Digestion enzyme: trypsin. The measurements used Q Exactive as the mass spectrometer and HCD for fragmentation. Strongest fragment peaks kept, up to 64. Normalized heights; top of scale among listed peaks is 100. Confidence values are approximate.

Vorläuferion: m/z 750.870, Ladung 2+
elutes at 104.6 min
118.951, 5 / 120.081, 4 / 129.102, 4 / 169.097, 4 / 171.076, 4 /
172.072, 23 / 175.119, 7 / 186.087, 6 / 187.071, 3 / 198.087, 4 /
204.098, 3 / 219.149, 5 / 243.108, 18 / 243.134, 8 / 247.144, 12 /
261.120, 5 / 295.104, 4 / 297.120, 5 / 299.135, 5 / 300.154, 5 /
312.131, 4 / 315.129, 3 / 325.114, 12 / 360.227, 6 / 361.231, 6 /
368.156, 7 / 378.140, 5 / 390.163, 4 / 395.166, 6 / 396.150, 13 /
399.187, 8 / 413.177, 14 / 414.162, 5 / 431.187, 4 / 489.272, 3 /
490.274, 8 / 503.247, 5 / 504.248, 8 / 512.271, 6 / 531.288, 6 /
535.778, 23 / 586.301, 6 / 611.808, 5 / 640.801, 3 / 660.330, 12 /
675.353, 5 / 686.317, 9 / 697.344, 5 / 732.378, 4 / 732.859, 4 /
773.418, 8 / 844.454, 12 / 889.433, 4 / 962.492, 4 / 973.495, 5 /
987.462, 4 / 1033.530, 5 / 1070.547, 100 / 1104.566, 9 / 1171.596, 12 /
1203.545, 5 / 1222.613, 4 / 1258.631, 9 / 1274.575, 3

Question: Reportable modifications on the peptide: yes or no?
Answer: No, none to report.

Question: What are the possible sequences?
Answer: GNASTPEAIEEQVR, probability 0.99

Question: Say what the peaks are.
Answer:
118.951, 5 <unknown> / 120.081, 4 <unknown> / 129.102, 4 <unknown> / 169.097, 4 <unknown> / 171.076, 4 <unknown> /
172.072, 23 <b2> / 175.119, 7 <y1> / 186.087, 6 <NA internal> / 187.071, 3 <unknown> / 198.087, 4 <unknown> /
204.098, 3 <unknown> / 219.149, 5 <unknown> / 243.108, 18 <b3> / 243.134, 8 <IE internal> / 247.144, 12 <unknown> /
261.120, 5 <unknown> / 295.104, 4 <unknown> / 297.120, 5 <unknown> / 299.135, 5 <unknown> / 300.154, 5 <unknown> /
312.131, 4 <b4-H2O> / 315.129, 3 <unknown> / 325.114, 12 <unknown> / 360.227, 6 <unknown> / 361.231, 6 <unknown> /
368.156, 7 <unknown> / 378.140, 5 <unknown> / 390.163, 4 <unknown> / 395.166, 6 <unknown> / 396.150, 13 <unknown> /
399.187, 8 <TPEA internal> / 413.177, 14 <b5-H2O> / 414.162, 5 <b5-NH3> / 431.187, 4 <b5> / 489.272, 3 <unknown> /
490.274, 8 <unknown> / 503.247, 5 <unknown> / 504.248, 8 <unknown> / 512.271, 6 <unknown> / 531.288, 6 <y4> /
535.778, 23 <y9²⁺> / 586.301, 6 <y10²⁺> / 611.808, 5 <unknown> / 640.801, 3 <unknown> / 660.330, 12 <y5> /
675.353, 5 <unknown> / 686.317, 9 <unknown> / 697.344, 5 <unknown> / 732.378, 4 <unknown> / 732.859, 4 <unknown> /
773.418, 8 <y6> / 844.454, 12 <y7> / 889.433, 4 <unknown> / 962.492, 4 <unknown> / 973.495, 5 <y8> /
987.462, 4 <unknown> / 1033.530, 5 <unknown> / 1070.547, 100 <y9> / 1104.566, 9 <unknown> / 1171.596, 12 <y10> /
1203.545, 5 <unknown> / 1222.613, 4 <unknown> / 1258.631, 9 <y11> / 1274.575, 3 <unknown>